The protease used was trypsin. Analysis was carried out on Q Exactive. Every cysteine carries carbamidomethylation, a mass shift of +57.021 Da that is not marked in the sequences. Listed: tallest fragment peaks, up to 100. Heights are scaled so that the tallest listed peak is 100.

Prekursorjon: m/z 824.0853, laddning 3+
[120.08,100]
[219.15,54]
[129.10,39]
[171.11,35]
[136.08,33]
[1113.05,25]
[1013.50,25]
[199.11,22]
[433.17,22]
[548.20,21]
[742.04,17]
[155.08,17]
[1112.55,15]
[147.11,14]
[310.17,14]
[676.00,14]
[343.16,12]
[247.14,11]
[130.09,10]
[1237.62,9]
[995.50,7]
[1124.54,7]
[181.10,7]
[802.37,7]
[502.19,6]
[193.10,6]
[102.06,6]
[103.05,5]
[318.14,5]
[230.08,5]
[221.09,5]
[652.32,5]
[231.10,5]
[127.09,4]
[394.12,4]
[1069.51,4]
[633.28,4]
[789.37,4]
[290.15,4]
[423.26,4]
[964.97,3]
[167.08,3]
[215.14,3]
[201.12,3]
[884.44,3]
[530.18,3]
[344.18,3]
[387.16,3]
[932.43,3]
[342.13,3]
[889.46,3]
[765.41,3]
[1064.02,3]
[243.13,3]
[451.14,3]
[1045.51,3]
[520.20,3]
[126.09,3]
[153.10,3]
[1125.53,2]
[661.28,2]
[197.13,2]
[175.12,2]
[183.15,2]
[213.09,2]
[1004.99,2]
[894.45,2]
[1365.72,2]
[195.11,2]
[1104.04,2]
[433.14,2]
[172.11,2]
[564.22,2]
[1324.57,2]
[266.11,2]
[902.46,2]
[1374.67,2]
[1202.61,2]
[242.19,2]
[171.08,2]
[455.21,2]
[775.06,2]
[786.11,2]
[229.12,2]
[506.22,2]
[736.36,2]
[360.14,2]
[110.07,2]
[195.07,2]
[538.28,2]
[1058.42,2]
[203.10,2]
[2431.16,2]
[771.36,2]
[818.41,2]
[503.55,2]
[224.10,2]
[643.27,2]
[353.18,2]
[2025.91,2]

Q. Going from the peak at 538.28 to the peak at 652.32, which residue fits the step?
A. Delta = 114.04; match: asparagine (N) (residue mass 114.04).

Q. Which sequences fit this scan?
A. {"FVPTPGYDDLKLETEINDLYK": 0.99}

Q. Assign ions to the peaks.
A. imm E at 102.06 | imm F at 120.08 | internal-PG-CO at 127.09 | y1-H2O at 129.10 | y1-NH3 at 130.09 | imm Y at 136.08 | y1 at 147.11 | internal-PG at 155.08 | internal-PT-CO at 171.11 | internal-PT-H2O at 181.10 | internal-GY-CO at 193.10 | internal-VP at 197.13 | internal-PT at 199.11 | internal-DL-CO at 201.12 | internal-ET-CO at 203.10 | internal-ET-H2O at 213.09 | internal-LE-CO at 215.14 | a2 at 219.15 | internal-GY at 221.09 | internal-DL at 229.12 | internal-ND at 230.08 | internal-ET at 231.10 | internal-LK at 242.19 | internal-LE at 243.13 | b2 at 247.14 | y2 at 310.17 | internal-PGY at 318.14 | internal-ETE-H2O at 342.13 | internal-IND at 343.16 | internal-LET at 344.18 | internal-PTPG at 353.18 | internal-ETE at 360.14 | internal-YDD at 394.12 | y3 at 423.26 | internal-PGYD at 433.17 | internal-GYDD at 451.14 | internal-NDLY at 506.22 | y4 at 538.28 | internal-PGYDD at 548.20 | y5 at 652.32 | internal-PGYDDL at 661.28 | y19^3 at 742.04 | y6 at 765.41 | y20^3 at 775.06 | prec-NH3^3 at 818.41 | y7 at 894.45 | y16^2 at 964.97 | y8 at 995.50 | y17-NH3^2 at 1004.99 | y17^2 at 1013.50 | y18^2 at 1064.02 | y19-NH3^2 at 1104.04 | y19^2 at 1112.55 | y19^2 iso1 at 1113.05 | y9 at 1124.54 | y10 at 1237.62 | y11 at 1365.72